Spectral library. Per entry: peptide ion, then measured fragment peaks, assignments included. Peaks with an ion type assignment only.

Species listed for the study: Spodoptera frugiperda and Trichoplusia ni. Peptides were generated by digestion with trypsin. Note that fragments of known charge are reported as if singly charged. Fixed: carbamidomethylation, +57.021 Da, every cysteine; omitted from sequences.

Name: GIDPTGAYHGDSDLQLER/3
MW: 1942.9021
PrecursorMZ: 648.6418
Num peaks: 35
110.072 20 H immonium
136.076 13 Y immonium
143.118 100 a2
171.113 33 b2
175.119 17 y1
185.092 8 internal-DP-28
199.108 5 internal-PT
201.123 5 internal-ID-28
213.087 4 internal-DP
229.118 5 internal-ID
230.113 3 internal-TGA
238.119 5 internal-PTG-18
256.129 4 internal-PTG
286.139 9 b3
301.129 3 internal-YH
304.161 3 y2
327.166 7 internal-PTGA
365.181 3 b4-18
417.247 6 y3
490.228 3 internal-PTGAY
545.307 6 y4
627.287 5 internal-PTGAYH
658.390 16 y5
860.449 12 y7
935.432 3 y17-17^2
975.474 7 y8
1032.495 39 y9
1152.531 3 y10-17
1169.554 48 y10
1332.619 12 y11
1460.675 19 y13
1543.713 5 y14-18
1561.723 20 y14
1658.775 30 y15
1773.806 4 y16
Conf.: 99%

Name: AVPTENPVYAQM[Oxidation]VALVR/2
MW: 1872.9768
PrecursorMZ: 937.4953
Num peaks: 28
136.076 8 Y immonium
143.118 12 a2
171.113 25 b2
175.119 45 y1
274.188 12 y2
310.140 35 internal-PTE-18
328.151 23 internal-PTE
345.141 9 internal-TEN
387.271 9 y3
442.194 45 internal-PTEN
458.309 10 y4
539.248 6 internal-PTENP
557.376 6 y5
768.473 12 y7-64
832.473 15 y7
839.510 26 y8-64
903.511 28 y8
1002.573 41 y9-64
1066.572 24 y9
1101.643 11 y10-64
1165.647 9 y10
1198.695 100 y11-64
1262.694 73 y11
1312.747 28 y12-64
1376.736 18 y12
1441.777 8 y13-64
1542.836 6 y14-64
1639.879 6 y15-64
Conf.: 99%